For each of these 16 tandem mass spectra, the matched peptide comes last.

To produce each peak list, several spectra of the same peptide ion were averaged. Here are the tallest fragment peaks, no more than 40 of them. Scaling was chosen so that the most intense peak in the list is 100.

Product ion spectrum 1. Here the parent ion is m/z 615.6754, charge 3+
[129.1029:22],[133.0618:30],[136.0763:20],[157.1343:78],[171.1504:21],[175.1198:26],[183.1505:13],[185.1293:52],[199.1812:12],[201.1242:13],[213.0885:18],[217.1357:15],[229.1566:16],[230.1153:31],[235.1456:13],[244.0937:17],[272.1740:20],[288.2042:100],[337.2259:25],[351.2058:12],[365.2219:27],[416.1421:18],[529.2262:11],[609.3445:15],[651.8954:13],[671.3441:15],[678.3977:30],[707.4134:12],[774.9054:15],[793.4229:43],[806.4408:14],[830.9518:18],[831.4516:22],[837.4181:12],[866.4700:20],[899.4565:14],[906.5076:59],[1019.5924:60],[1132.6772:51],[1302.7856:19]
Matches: {"IADDQGLLLLDFKDLR": 0.99}
Annotated peaks:
175.12 y1
288.20 y2
678.40 y5
793.42 y6
906.51 y7
1019.59 y8
1132.68 y9
1302.79 y11
651.90 y11 2+
830.95 y14 2+
866.47 y15 2+
185.13 b2
707.41 y12-NH3 2+
157.13 a2
244.09 internal DQ
416.14 internal DDQG
831.45 y14 2+ M+1

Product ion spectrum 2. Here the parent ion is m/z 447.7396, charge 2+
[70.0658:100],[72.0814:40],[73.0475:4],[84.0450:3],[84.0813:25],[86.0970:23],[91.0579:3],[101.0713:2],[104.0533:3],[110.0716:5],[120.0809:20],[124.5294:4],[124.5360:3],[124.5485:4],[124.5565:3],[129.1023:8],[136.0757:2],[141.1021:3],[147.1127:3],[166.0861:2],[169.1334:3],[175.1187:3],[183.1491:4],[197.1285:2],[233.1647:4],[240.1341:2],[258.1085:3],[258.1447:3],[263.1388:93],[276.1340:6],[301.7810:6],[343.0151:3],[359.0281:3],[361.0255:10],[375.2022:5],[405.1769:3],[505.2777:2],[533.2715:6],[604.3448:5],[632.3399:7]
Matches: {"KEGAFVPF": 0.99}
Annotated peaks:
166.09 y1
263.14 y2
258.14 b2
533.27 b5
632.34 b6
240.13 b2-H2O
505.28 a5
604.34 a6
169.13 internal VP-CO
197.13 internal VP
258.11 internal EGA
276.13 internal GAF
375.20 internal GAFV
405.18 internal EGAF
70.07 P immonium
72.08 V immonium
84.05 E-H2O immonium
84.08 K-NH3 immonium
120.08 F immonium

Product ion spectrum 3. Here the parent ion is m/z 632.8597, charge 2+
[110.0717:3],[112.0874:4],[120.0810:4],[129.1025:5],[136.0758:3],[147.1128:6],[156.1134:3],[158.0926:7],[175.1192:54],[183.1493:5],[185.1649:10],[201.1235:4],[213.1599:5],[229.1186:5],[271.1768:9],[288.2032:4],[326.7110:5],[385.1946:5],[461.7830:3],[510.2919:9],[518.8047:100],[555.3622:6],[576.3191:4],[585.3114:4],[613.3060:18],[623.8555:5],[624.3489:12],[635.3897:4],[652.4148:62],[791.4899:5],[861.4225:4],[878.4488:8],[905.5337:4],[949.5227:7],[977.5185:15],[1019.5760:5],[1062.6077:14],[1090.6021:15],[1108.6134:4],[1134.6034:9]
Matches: {"IDNNRPPAVLR": 0.99}
Annotated peaks:
175.12 y1
288.20 y2
555.36 y5
652.41 y6
326.71 y6 2+
461.78 y8 2+
518.80 y9 2+
576.32 y10 2+
229.12 b2
613.31 b5
878.45 b8
977.52 b9
1090.60 b10
158.09 y1-NH3
271.18 y2-NH3
635.39 y6-NH3
791.49 y7-NH3
905.53 y8-NH3
1019.58 y9-NH3
510.29 y9-NH3 2+
1134.60 y10-NH3
861.42 b8-NH3
201.12 a2
585.31 a5
949.52 a9
1062.61 a10
623.86 prec-H2O 2+
624.35 prec-NH3 2+
185.16 internal VL-CO
213.16 internal VL
385.19 internal NNR
112.09 R-NH3 immonium

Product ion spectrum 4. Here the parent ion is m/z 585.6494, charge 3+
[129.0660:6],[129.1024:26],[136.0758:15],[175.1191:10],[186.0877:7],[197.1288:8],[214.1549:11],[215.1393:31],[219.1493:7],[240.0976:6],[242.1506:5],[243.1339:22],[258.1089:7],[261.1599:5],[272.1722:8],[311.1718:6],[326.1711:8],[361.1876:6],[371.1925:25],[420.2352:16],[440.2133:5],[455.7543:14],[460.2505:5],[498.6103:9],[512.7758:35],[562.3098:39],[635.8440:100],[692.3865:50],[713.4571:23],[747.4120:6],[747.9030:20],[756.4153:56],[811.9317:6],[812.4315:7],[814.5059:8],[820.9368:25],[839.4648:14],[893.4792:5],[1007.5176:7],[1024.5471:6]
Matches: {"IEQ[+0.9840]IFVNAPAGWRPR": 0.99}
Annotated peaks:
175.12 y1
272.17 y2
839.46 y7
420.24 y7 2+
455.75 y8 2+
1024.55 y9
512.78 y9 2+
562.31 y10 2+
635.84 y11 2+
692.39 y12 2+
243.13 b2
893.48 y8-NH3
1007.52 y9-NH3
812.43 y14-H2O 2+
215.14 a2
129.07 internal AG
186.09 internal NA
261.16 internal IF
361.19 internal FVN

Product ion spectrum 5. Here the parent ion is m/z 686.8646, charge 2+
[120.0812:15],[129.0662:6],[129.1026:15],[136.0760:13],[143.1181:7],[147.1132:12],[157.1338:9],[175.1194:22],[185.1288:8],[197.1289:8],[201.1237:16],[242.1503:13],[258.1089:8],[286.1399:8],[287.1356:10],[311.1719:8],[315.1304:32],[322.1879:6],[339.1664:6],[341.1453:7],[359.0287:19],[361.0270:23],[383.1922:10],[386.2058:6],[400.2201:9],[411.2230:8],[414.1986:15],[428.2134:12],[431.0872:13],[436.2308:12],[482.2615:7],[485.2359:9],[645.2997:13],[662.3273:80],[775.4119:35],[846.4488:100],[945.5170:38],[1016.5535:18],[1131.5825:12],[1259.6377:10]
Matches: {"IGADAVALPENFR": 0.99}
Annotated peaks:
175.12 y1
322.19 y2
436.23 y3
662.33 y5
775.41 y6
846.45 y7
945.52 y8
1016.55 y9
1131.58 y10
1259.64 y12
242.15 b3
428.21 b5
645.30 y5-NH3
339.17 b4-H2O
143.12 a2
400.22 a5
129.07 internal GA
157.13 internal AL-CO
185.13 internal AL
258.11 internal ADA
286.14 internal DAV
315.13 internal GADA
341.15 internal PEN
411.22 internal ALPE
120.08 F immonium

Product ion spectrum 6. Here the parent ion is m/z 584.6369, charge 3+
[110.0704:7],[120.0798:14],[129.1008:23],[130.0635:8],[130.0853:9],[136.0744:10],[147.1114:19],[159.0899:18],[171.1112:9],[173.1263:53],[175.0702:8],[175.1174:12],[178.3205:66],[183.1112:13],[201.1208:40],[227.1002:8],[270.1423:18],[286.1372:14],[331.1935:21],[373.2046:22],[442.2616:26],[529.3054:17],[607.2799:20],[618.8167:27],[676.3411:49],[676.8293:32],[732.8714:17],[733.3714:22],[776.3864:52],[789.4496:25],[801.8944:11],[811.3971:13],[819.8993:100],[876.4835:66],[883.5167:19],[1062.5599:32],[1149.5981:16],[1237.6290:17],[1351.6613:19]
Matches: {"ISSLDSSWSLFRPEK": 0.99}
Annotated peaks:
147.11 y1
373.20 y3
529.31 y4
789.45 y6
876.48 y7
1062.56 y8
1149.60 y9
618.82 y10 2+
1351.66 y11
676.34 y11 2+
732.87 y12 2+
776.39 y13 2+
819.90 y14 2+
201.12 b2
129.10 y1-H2O
130.09 y1-NH3
130.06 y2-NH3 2+
811.40 y14-NH3 2+
183.11 b2-H2O
270.14 b3-H2O
173.13 a2
175.07 internal SS
227.10 internal PE
120.08 F immonium
159.09 W immonium
733.37 y12 2+ M+1

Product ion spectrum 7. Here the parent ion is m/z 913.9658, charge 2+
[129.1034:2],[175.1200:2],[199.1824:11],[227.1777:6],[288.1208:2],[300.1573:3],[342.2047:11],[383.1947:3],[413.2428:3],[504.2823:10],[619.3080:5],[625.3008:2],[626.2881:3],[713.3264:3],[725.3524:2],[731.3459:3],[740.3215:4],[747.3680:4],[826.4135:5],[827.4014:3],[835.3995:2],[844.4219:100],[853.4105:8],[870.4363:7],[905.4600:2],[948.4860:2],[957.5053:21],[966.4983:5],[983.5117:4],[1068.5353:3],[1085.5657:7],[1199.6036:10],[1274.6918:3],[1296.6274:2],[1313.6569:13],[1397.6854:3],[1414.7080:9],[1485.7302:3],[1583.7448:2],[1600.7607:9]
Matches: {"ILDATNNQLPQDRESL": 0.99}
Annotated peaks:
504.28 y4
619.31 y5
747.37 y6
844.42 y7
957.51 y8
1085.57 y9
1199.60 y10
1313.66 y11
1414.71 y12
1485.73 y13
1600.76 y14
227.18 b2
342.20 b3
413.24 b4
870.44 b8
983.51 b9
826.41 y7-H2O
827.40 y7-NH3
1068.54 y9-NH3
1296.63 y11-NH3
1397.69 y12-NH3
1583.74 y14-NH3
725.35 b7-NH3
853.41 b8-NH3
966.50 b9-NH3
199.18 a2
905.46 prec-NH3 2+
288.12 internal DAT
300.16 internal LDA
626.29 internal PQDRE
713.33 internal PQDRES

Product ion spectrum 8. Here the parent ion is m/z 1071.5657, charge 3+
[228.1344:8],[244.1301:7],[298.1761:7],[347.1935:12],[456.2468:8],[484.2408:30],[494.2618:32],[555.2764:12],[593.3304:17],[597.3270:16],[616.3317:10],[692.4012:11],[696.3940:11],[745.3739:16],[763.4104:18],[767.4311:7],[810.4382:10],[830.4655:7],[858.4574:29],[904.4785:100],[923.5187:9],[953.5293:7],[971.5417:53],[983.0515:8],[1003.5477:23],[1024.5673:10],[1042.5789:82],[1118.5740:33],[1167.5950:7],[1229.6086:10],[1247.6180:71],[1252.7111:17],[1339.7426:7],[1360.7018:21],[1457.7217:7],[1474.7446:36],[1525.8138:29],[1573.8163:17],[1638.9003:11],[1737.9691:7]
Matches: {"KDTGTIEIIAPLSGEIVN[+0.9840]IEDVPDVVFAEK": 0.99}
Annotated peaks:
347.19 y3
494.26 y4
593.33 y5
692.40 y6
904.48 y8
1003.55 y9
1118.57 y10
1247.62 y11
1360.70 y12
244.13 b2
616.33 b6
745.37 b7
858.46 b8
971.54 b9
1042.58 b10
1252.71 b12
1339.74 b13
1525.81 b15
763.41 b15 2+
1638.90 b16
1737.97 b17
1229.61 y11-H2O
1457.72 y13-H2O
953.53 b9-H2O
1024.57 b10-H2O
830.47 a8
298.18 internal PLS
484.24 internal PLSGE
597.33 internal PLSGEI

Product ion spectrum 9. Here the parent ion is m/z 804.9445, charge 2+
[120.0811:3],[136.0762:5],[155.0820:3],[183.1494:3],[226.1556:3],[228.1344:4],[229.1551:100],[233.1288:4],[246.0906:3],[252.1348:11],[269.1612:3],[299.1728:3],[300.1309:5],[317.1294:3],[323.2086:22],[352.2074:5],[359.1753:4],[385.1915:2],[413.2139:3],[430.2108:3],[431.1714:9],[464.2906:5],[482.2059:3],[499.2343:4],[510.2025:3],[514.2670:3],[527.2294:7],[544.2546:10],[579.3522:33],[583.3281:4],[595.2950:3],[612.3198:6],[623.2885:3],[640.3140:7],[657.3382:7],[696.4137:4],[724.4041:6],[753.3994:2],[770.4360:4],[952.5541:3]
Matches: {"INANMILPYPPGVPL": 0.99}
Annotated peaks:
229.16 y2
579.35 y6
952.55 y9
228.13 b2
299.17 b3
413.21 b4
544.25 b5
657.34 b6
770.44 b7
527.23 b5-NH3
640.31 b6-NH3
753.40 b7-NH3
155.08 internal PG
246.09 internal NM
252.13 internal PPG
300.13 internal NAN
317.13 internal ANM
359.18 internal NMI
430.21 internal ANMI
431.17 internal NANM
136.08 Y immonium

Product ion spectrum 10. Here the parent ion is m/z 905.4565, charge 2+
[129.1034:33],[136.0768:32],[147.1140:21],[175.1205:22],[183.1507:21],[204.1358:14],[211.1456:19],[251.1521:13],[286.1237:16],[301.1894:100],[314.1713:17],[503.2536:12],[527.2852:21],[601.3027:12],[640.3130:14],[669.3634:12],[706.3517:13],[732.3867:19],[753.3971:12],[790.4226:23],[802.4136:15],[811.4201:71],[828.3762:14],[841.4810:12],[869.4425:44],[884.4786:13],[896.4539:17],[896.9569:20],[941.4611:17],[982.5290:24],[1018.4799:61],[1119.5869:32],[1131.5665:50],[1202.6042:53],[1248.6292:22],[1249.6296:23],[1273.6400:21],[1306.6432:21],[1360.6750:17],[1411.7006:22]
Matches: {"KEFVGTGDYVIFSGYK": 0.90}
Annotated peaks:
147.11 y1
601.30 y5
1249.63 y11
1306.64 y12
129.10 y1-H2O
1131.57 y10-NH3
896.45 prec-H2O 2+
896.96 prec-NH3 2+
136.08 Y immonium

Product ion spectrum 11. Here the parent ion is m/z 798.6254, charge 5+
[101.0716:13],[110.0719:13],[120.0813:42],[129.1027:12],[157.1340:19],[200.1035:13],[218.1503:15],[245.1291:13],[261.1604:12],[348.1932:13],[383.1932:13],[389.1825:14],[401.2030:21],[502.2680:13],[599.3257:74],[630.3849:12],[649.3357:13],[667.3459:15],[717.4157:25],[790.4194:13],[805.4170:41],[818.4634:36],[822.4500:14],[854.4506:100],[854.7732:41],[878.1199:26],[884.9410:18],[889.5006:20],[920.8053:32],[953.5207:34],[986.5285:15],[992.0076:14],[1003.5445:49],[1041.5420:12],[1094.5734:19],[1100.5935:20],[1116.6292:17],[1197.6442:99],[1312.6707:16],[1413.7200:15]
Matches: {"IRPDVIVNAAAHTAVDKAESEPEFAQLLNATSVEAIAK": 0.90}
Annotated peaks:
218.15 y2
630.38 y6
717.42 y7
818.46 y8
889.50 y9
1003.54 y10
1116.63 y11
822.45 b16 2+
986.53 b19 2+
1094.57 b21 2+
805.42 b23 3+
878.12 b25 3+
920.81 b26 3+
129.10 y1-H2O
200.10 internal AQ
101.07 Q immonium
110.07 H immonium
120.08 F immonium

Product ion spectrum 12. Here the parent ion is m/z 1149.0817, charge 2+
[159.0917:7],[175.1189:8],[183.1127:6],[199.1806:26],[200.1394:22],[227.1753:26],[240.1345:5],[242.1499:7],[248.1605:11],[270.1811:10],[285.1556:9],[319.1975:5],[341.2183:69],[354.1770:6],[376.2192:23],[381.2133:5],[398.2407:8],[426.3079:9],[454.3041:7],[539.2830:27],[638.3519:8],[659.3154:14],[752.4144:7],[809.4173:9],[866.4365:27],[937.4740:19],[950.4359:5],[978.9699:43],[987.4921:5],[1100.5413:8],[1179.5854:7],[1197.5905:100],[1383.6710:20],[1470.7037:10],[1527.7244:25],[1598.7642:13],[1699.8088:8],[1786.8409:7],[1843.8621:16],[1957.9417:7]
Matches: {"IINIGSTAGSWPYAGGNVYGATK": 0.99}
Annotated peaks:
248.16 y2
319.20 y3
376.22 y4
539.28 y5
638.35 y6
809.42 y8
866.44 y9
937.47 y10
1383.67 y13
1470.70 y14
1527.72 y15
1598.76 y16
1699.81 y17
1786.84 y18
1843.86 y19
978.97 y20 2+
227.18 b2
341.22 b3
454.30 b4
199.18 a2
426.31 a4
285.16 internal NIG
398.24 internal INIG
159.09 W immonium

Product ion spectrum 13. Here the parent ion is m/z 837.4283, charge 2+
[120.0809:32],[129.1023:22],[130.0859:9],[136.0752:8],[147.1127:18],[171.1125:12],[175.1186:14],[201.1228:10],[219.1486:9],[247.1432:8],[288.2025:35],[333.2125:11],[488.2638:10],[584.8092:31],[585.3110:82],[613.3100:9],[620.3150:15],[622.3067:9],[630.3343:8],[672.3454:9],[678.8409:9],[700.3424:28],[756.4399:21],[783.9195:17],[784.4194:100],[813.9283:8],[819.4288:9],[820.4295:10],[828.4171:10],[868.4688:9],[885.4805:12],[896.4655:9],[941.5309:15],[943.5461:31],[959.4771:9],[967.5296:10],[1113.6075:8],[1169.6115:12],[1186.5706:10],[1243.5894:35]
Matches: {"IGFIGGEDEPGKADIR": 0.99}
Annotated peaks:
175.12 y1
288.20 y2
756.44 y7
885.48 y8
1186.57 y11
1243.59 y12
678.84 y13 2+
171.11 b2
828.42 prec-H2O 2+
120.08 F immonium

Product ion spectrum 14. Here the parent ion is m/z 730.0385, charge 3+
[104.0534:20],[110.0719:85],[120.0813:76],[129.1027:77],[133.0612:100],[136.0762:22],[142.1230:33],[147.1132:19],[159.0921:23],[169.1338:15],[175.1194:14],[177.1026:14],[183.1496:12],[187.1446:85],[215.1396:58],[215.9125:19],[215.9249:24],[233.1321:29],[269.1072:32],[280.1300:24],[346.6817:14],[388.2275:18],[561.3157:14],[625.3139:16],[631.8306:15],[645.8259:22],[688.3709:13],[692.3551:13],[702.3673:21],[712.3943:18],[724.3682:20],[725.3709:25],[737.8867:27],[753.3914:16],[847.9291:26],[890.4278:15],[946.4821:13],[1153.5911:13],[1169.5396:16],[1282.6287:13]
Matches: {"ITPKPTHMIGGYAHLAYGFN": 0.90}
Annotated peaks:
133.06 y1
280.13 y2
1169.54 y11
1282.63 y12
692.36 y19 3+
215.14 b2
388.23 b7 2+
946.48 b18-NH3 2+
187.14 a2
724.37 prec-NH3 3+
269.11 internal HM
561.32 internal PKPTH
104.05 M immonium
110.07 H immonium
120.08 F immonium
136.08 Y immonium

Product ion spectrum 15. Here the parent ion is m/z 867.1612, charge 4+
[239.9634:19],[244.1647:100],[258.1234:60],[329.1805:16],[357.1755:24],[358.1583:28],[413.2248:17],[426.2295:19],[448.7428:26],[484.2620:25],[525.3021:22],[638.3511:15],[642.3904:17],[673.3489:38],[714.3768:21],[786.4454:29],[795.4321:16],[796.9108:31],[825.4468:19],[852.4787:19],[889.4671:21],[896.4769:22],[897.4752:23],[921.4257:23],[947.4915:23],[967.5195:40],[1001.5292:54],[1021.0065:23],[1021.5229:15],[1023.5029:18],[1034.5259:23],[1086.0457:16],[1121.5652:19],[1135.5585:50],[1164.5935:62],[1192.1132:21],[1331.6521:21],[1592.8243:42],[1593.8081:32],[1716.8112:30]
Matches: {"IDEWMMNYLTEFDGKPFQSVSKVDESLEK": 0.90}
Annotated peaks:
947.49 y8
1034.53 y9
1592.82 y14
796.91 y14 2+
889.47 y16 2+
1135.56 y20 2+
1192.11 y21 2+
358.16 b3
1331.65 y12-NH3
1593.81 y14 M+1

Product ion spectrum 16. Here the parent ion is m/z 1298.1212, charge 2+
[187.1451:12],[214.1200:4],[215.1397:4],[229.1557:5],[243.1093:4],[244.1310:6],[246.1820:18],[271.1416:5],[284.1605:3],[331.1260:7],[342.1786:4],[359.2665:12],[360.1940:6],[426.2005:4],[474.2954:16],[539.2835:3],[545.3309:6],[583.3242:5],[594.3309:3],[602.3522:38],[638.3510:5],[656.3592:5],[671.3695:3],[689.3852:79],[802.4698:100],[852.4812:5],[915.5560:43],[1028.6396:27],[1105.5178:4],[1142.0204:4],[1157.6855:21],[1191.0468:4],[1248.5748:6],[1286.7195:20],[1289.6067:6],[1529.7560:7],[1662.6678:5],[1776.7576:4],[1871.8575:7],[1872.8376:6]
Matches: {"IC[+57.0215]AGN[+0.9840]VVTGEM[+15.9949]C[+57.0215]EELILSGADIVK": 0.90}
Annotated peaks:
246.18 y2
359.27 y3
474.30 y4
545.33 y5
602.35 y6
689.39 y7
802.47 y8
915.56 y9
1028.64 y10
1157.69 y11
1286.72 y12
229.16 y2-NH3
671.37 y7-H2O
1776.76 b16-NH3
1289.61 prec-NH3 2+
331.13 internal SGAD

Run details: The sample originates from Escherichia coli. Fragmentation method: HCD.